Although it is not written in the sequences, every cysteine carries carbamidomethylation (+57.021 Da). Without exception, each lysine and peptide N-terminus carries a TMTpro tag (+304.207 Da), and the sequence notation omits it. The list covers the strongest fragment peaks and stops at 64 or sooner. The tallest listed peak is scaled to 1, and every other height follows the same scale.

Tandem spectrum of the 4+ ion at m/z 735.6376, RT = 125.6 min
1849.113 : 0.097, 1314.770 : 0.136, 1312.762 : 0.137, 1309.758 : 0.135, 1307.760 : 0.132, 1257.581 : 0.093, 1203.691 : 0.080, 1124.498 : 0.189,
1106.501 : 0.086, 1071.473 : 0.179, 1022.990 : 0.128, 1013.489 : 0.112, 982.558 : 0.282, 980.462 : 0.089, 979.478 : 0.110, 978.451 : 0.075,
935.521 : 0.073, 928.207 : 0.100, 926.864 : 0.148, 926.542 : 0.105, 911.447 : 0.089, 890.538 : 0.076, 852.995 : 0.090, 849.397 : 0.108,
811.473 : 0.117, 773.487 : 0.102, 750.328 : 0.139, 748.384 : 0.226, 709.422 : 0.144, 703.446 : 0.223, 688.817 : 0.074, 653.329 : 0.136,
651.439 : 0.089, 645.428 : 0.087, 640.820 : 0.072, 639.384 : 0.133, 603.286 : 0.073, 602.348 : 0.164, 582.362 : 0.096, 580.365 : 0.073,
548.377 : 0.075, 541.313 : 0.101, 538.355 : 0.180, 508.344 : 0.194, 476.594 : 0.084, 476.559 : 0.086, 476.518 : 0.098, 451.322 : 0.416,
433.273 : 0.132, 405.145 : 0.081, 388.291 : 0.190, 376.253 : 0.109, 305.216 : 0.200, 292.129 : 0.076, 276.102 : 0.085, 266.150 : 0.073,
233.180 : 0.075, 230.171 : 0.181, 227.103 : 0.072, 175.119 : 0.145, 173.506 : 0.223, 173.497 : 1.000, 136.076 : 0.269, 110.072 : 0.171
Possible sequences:
* EQADYCVSHMKPYVDGK [good]
Monoisotopic mass: 2938.5139 Da; Mass error: +2.5 ppm; Matched intensity: 26%; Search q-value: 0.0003; Protein match: Spectrin alpha chain, non-erythrocytic 1 (Sptan1, P16546); Location: 2436-2452; Measured neutral mass: 2938.521 Da; Order not shown by the fragments: E1-D4, V7-S8, H9-K11, P12-D15
Explained peaks: 451.322: y1; 508.344: y2; 982.558: y6; 748.384: b4; 911.447: b5; 1071.473: b6; 1257.581: b8; 653.329: b11+++; 688.817: b9-H2O++; 110.072: Imm-H; 136.076: Imm-Y; 305.216: intact tag

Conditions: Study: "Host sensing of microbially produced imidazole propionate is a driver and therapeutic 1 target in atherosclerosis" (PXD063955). Derived from Mus musculus. The digest was prepared with trypsin. Acquisition details: instrument Orbitrap Fusion, fragmentation HCD.